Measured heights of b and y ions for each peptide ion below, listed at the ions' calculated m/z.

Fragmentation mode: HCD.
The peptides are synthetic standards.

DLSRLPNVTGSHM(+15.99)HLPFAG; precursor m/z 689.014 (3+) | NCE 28
147.076, 6 y2 / 229.118, 3 b2
294.145, 6 y3 / 391.198, 57 y4
398.719, 4 b7(2+) / 448.253, 5 b8(2+)
463.221, 2 y8(2+) / 472.251, 2 b4
498.777, 4 b9(2+) / 504.282, 5 y5
535.248, 3 y10(2+) / 585.336, 4 b5
585.772, 3 y11(2+) / 639.333, 6 b12(2+)
712.851, 8 b13(2+) / 781.381, 62 b14(2+)
796.431, 11 b7 / 837.923, 100 b15(2+)
886.449, 2 b16(2+) / 895.500, 6 b8
925.435, 2 y8 / 959.983, 7 b17(2+)
996.547, 1 b9 / 1053.569, 1 b10
1069.488, 3 y10 / 1140.601, 1 b11
1170.536, 2 y11

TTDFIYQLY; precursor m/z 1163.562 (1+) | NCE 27
182.081, 13 y1 / 203.103, 6 b2
295.165, 11 y2 / 318.130, 44 b3
423.224, 12 y3 / 465.198, 100 b4
578.282, 74 b5 / 586.287, 14 y4
699.371, 1 y5 / 741.345, 29 b6
869.404, 27 b7 / 982.488, 22 b8

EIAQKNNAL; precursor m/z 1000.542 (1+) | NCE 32
243.134, 53 b2 / 314.171, 34 b3
442.230, 41 b4 / 559.320, 100 y5
684.367, 51 b6 / 687.378, 33 y6
758.416, 40 y7 / 798.410, 31 b7
869.448, 28 b8

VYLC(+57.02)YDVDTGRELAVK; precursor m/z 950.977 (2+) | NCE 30
147.113, 27 y1 / 246.181, 22 y2
263.139, 100 b2 / 317.218, 17 y3
376.223, 29 b3 / 430.302, 9 y4
536.254, 13 b4 / 544.309, 4 y10(2+)
559.345, 1 y5 / 683.354, 8 y12(2+)
699.317, 2 b5 / 715.446, 1 y6
736.330, 11 b12(2+) / 763.369, 47 y13(2+)
772.468, 13 y7 / 792.872, 4 b13(2+)
814.344, 11 b6 / 819.911, 70 y14(2+)
828.390, 9 b14(2+) / 873.515, 60 y8
901.443, 30 y15(2+) / 913.412, 2 b7
988.542, 41 y9 / 1087.611, 40 y10
1202.638, 53 y11 / 1342.610, 2 b11
1365.701, 55 y12 / 1471.652, 5 b12
1525.732, 50 y13 / 1584.736, 7 b13
1638.816, 24 y14 / 1655.773, 18 b14
1754.842, 11 b15 / 1801.879, 1 y15

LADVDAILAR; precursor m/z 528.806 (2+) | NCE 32
175.119, 7 y1 / 185.128, 30 b2
246.156, 5 y2 / 300.155, 47 b3
359.240, 12 y3 / 399.224, 3 b4
472.324, 12 y4 / 514.251, 3 b5
543.361, 37 y5 / 585.288, 2 b6
658.388, 78 y6 / 757.457, 32 y7
872.484, 100 y8 / 943.521, 42 y9

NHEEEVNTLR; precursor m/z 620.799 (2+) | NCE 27
175.119, 10 y1 / 252.109, 100 b2
288.203, 3 y2 / 381.152, 28 b3
389.251, 4 y3 / 503.294, 11 y4
510.194, 9 b4 / 563.778, 71 y9(2+)
602.362, 17 y5 / 639.237, 8 b5
731.405, 20 y6 / 738.305, 5 b6
852.348, 2 b7 / 860.447, 49 y7
953.396, 2 b8 / 989.490, 97 y8
1066.480, 2 b9

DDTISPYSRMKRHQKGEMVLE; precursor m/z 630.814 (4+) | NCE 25
148.060, 7 y1 / 231.061, 5 b2
261.145, 4 y2 / 332.109, 4 b3
631.326, 100 y15(3+) / 663.677, 3 y16(3+)
692.687, 15 y17(3+) / 730.382, 10 y18(3+)
754.037, 6 b19(3+) / 764.065, 12 y19(3+)
791.732, 5 b20(3+)

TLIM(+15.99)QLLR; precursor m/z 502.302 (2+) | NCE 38
175.119, 87 y1 / 215.139, 85 b2
288.203, 30 y2 / 328.223, 9 b3
338.694, 6 y5(2+) / 395.236, 9 y6(2+)
401.287, 19 y3 / 529.346, 74 y4
676.381, 100 y5 / 789.465, 79 y6
902.549, 6 y7

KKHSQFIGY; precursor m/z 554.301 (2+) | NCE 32
182.081, 97 y1 / 239.103, 100 y2
241.148, 2 b4(2+) / 257.197, 28 b2
305.177, 3 b5(2+) / 352.187, 14 y3
378.711, 71 b6(2+) / 394.256, 15 b3
435.253, 98 b7(2+) / 463.764, 30 b8(2+)
499.255, 5 y4 / 609.347, 24 b5
756.415, 74 b6 / 869.499, 50 b7
926.521, 18 b8 / 979.500, 5 y8

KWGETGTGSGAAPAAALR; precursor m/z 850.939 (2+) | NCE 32
175.119, 26 y1 / 288.203, 2 y2
315.182, 27 b2 / 359.240, 12 y3
372.203, 11 b3 / 430.277, 8 y4
501.246, 26 b4 / 501.314, 4 y5
598.367, 71 y6 / 602.293, 11 b5
659.315, 7 b6 / 669.404, 31 y7
740.441, 14 y8 / 760.362, 18 b7
786.892, 30 y17(2+) / 797.463, 49 y9
817.384, 4 b8 / 884.495, 36 y10
904.416, 9 b9 / 941.516, 76 y11
1032.474, 7 b11 / 1042.564, 34 y12
1099.585, 76 y13 / 1103.512, 21 b12
1200.633, 74 y14 / 1329.676, 15 y15
1386.697, 100 y16 / 1413.676, 3 b16
1572.776, 20 y17

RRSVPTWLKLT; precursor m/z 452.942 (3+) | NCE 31
120.066, 17 y1 / 200.624, 2 b3(2+)
233.150, 10 y2 / 349.209, 7 b6(2+)
361.245, 2 y3 / 442.248, 39 b7(2+)
498.791, 52 b8(2+) / 562.838, 100 b9(2+)
619.380, 5 b10(2+) / 697.410, 2 b6
883.490, 6 b7 / 996.574, 3 b8

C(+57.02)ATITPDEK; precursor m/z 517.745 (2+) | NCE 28
147.113, 8 y1 / 232.075, 51 b2
276.155, 27 y2 / 333.123, 32 b3
391.182, 4 y3 / 446.207, 3 b4
488.235, 51 y4 / 547.254, 5 b5
589.283, 60 y5 / 702.367, 32 y6
803.415, 100 y7 / 874.452, 11 y8

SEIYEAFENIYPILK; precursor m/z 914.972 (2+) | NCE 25
147.113, 9 y1 / 217.082, 32 b2
260.197, 14 y2 / 330.166, 42 b3
373.281, 3 y3 / 470.334, 100 y4
493.229, 11 b4 / 622.272, 14 b5
633.397, 44 y5 / 693.309, 18 b6
746.481, 9 y6 / 750.393, 11 y12(2+)
806.935, 5 y13(2+) / 840.377, 10 b7
860.524, 31 y7 / 969.420, 8 b8
989.567, 42 y8 / 1083.463, 8 b9
1136.635, 68 y9 / 1196.547, 24 b10
1207.672, 68 y10 / 1336.715, 47 y11
1359.610, 12 b11 / 1499.778, 36 y12
1612.862, 4 y13

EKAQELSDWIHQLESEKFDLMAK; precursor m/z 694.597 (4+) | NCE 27
147.113, 25 y1 / 218.150, 12 y2
258.145, 12 b2 / 329.182, 12 b3
426.736, 12 y7(2+) / 462.274, 25 y4
525.933, 38 y13(3+) / 534.773, 38 y9(2+)
625.654, 50 y15(3+) / 669.328, 12 b11(2+)
693.007, 25 y17(3+) / 719.866, 25 y12(2+)
724.370, 50 y6 / 730.701, 38 y18(3+)
773.716, 38 y19(3+) / 788.395, 88 y13(2+)
789.899, 25 b13(2+) / 816.402, 25 y20(3+)
840.081, 100 y21(3+) / 844.937, 25 y14(2+)
854.420, 25 b14(2+) / 901.426, 25 b8
962.458, 12 b16(2+) / 1039.007, 25 y17(2+)
1095.549, 12 y18(2+) / 1160.070, 25 y19(2+)